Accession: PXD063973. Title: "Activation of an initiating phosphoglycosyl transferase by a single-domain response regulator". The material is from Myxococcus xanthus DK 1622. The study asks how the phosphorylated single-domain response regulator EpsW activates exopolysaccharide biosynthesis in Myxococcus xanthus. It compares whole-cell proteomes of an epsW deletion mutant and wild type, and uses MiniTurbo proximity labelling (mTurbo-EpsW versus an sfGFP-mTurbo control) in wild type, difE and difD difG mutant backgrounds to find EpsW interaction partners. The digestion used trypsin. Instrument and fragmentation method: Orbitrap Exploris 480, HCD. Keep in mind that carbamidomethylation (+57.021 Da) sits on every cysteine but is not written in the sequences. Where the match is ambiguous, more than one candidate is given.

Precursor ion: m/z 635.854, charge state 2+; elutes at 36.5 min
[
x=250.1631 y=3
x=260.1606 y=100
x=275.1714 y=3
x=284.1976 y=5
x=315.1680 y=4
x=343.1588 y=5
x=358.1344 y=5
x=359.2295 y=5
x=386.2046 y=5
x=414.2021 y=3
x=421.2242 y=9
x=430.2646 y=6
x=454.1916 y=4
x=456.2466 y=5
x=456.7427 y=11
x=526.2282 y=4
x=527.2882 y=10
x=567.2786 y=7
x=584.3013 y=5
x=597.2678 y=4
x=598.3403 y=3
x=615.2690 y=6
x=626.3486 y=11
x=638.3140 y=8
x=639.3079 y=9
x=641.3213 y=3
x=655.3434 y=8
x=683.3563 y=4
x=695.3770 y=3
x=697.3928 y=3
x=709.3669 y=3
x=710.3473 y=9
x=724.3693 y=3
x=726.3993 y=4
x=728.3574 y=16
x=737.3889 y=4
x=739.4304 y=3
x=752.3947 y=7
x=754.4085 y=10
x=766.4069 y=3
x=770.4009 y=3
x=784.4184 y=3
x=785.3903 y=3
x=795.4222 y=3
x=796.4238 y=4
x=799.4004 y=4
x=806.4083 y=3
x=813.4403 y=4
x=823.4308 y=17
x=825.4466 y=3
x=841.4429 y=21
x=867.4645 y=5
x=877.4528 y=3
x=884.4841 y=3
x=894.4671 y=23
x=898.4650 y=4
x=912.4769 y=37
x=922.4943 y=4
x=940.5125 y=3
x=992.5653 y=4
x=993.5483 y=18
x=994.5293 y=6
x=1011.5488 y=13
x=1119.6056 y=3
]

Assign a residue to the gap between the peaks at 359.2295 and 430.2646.
The gap equals 71.0351 and corresponds to alanine (A), which has a residue mass of 71.0371.

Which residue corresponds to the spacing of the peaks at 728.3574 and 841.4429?
The observed gap, 113.0855, agrees with the residue mass of leucine or isoleucine (L/I), 113.0841.

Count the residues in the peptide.
13 residues.

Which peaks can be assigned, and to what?
y2+ (260.16); y3+ (359.23); y4+ (430.26); b4+ (386.20); b7+ (615.27); b8+ (728.36); b9+ (841.44); b10+ (912.48); b11+ (1011.55); b7-H2O+ (597.27); b8-H2O+ (710.35); b9-H2O+ (823.43); b10-H2O+ (894.47); b11-NH3+ (994.53); a10+ (884.48); LAV internal (284.20); SVQ internal (315.17); GGDL internal (343.16); QGGD internal (358.13)

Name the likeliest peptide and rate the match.
- ASVQGGDLLAVLQ, probability 99%

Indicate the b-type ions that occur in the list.
b4, b7, b8, b9, b10 and b11.